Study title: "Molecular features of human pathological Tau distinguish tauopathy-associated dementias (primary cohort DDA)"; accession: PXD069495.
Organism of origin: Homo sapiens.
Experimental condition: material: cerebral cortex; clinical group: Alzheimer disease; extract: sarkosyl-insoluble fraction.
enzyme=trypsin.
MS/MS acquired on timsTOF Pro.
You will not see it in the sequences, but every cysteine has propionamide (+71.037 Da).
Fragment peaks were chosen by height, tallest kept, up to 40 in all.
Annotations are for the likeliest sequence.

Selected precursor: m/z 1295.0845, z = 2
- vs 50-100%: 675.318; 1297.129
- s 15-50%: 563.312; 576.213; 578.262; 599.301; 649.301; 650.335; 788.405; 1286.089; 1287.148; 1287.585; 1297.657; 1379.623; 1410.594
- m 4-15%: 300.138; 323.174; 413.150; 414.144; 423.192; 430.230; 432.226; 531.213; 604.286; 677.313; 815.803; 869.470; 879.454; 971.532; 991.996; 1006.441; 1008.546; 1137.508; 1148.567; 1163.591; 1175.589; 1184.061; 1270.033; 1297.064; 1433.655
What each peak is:
  430.230 y4+
  604.286 y5+ +C
  675.318 y6+ +A
  788.405 y7+ +I
  1379.623 y12+
  599.301 b5-NH3+
  1286.089 parent-H2O++
Peptide matches: {"QVTCLQDFFGDDDVFIACGPEK": "60%"}